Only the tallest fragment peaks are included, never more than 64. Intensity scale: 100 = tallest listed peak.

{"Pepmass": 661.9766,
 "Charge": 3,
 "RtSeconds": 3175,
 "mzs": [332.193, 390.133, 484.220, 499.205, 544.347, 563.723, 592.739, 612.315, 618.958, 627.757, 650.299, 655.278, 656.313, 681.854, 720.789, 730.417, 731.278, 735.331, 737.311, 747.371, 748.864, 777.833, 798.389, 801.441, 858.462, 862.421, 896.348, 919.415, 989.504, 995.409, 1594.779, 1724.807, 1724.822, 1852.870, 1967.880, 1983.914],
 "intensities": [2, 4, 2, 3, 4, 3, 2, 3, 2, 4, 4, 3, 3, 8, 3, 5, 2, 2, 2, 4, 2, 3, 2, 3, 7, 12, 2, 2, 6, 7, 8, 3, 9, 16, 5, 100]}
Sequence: MEETMHHVMGAADLVNAK
Reliability: 99%
Not ruled out: none
Mods: none; Molecular formula: C82H134N24O27S3; Share of listed intensity explained: 80%; Bonds covered: 13 of 17; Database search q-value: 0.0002; Neutral mass: 1982.908 Da; Order not shown by the fragments: A12-D13, L14-V15, N16-A17
Ions assigned:
* 332.193 = y3
* 544.347 = y5
* 730.417 = y7
* 801.441 = y8
* 858.462 = y9
* 989.504 = y10
* 681.854 = y13^2
* 747.371 = y14^2
* 1594.779 = y15
* 862.421 = y16^2
* 1852.870 = y17
* 390.133 = b3
* 896.348 = b7
* 995.409 = b8
* 563.723 = b9^2
* 627.757 = b11^2
* 720.789 = b13^2
* 919.415 = b17^2
* 1983.914 = precursor

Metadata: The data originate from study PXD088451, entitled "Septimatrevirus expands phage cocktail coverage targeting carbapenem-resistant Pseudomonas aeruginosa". Digested with trypsin. Spectra from timsTOF HT.